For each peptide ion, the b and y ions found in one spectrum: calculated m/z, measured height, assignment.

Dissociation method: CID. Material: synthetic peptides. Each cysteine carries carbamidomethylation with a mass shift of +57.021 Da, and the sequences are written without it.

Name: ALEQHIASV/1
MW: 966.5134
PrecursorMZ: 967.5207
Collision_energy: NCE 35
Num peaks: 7
526.298 7 y5
579.289 31 b5
654.357 4 y6
692.373 100 b6
763.410 64 b7
783.400 3 y7
850.442 35 b8

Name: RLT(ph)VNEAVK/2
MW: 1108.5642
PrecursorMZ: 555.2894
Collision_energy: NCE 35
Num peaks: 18
246.181 13 y2
270.192 23 b2
317.218 24 y3
397.184 8 b6++
420.697 2 y7++
432.702 5 b7++
446.261 7 y4
451.206 11 b3
477.239 4 y8++
482.237 3 b8++
560.304 2 y5
659.372 100 y6
664.318 6 b5
793.360 28 b6
840.386 9 y7
864.398 25 b7
953.470 3 y8
963.466 43 b8

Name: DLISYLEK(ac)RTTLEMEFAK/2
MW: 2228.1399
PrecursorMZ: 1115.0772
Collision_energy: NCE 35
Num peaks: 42
342.202 4 b3
365.218 26 y3
429.234 2 b4
494.261 16 y4
535.265 3 y9++
580.819 9 b9++
592.298 4 b5
625.301 48 y5
631.343 2 b10++
698.369 6 y11++
705.382 12 b6
738.409 8 b12++
754.344 31 y6
762.890 5 y12++
802.930 9 b13++
819.432 12 y13++
834.424 9 b7
867.428 27 y7
868.450 17 b14++
900.964 18 y14++
932.972 15 b15++
944.480 23 y15++
968.476 14 y8
1001.022 7 y16++
1004.530 11 b8
1006.506 12 b16++
1042.024 16 b17++
1057.564 100 y17++
1069.523 29 y9
1160.631 32 b9
1225.625 19 y10
1261.679 19 b10
1362.726 31 b11
1395.730 41 y11
1475.810 58 b12
1524.773 32 y12
1604.853 72 b13
1637.857 3 y13
1735.894 24 b14
1800.920 1 y14
1864.936 50 b15
1887.952 2 y15

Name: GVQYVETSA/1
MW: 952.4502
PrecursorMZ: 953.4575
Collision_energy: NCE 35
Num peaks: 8
448.219 4 b4
506.246 2 y5
547.287 21 b5
669.309 3 y6
676.330 29 b6
777.378 53 b7
797.368 5 y7
864.410 100 b8

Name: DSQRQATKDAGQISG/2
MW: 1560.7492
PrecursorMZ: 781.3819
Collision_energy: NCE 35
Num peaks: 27
276.155 1 y3
331.125 1 b3
394.188 1 b7++
404.214 3 y4
458.236 4 b8++
461.235 5 y5
487.226 13 b4
515.749 13 b9++
532.273 16 y6
538.273 6 y11++
615.284 25 b5
616.323 18 y12++
643.808 30 b12++
647.299 20 y7
680.352 24 y13++
686.322 52 b6
723.868 100 y14++
743.866 1 b14++
787.369 19 b7
876.442 27 y9
915.464 65 b8
947.479 10 y10
1030.491 80 b9
1075.538 3 y11
1101.528 29 b10
1158.550 11 b11
1286.608 1 b12

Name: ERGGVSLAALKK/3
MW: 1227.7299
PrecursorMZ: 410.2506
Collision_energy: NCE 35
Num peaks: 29
143.579 1 b2++
147.113 6 y1
230.168 8 y4++
265.687 30 y5++
275.208 9 y2
286.151 2 b2
293.651 4 b6++
322.229 17 y6++
343.172 1 b3
350.193 11 b7++
365.745 23 y7++
385.711 13 b8++
388.292 27 y3
400.194 4 b4
421.230 4 b9++
459.329 80 y4
472.300 4 y10++
477.772 2 b10++
499.262 25 b5
530.366 100 y5
541.819 2 b11++
550.351 12 y11++
586.294 45 b6
643.450 12 y6
699.378 32 b7
730.482 7 y7
770.416 7 b8
841.453 4 b9
954.537 7 b10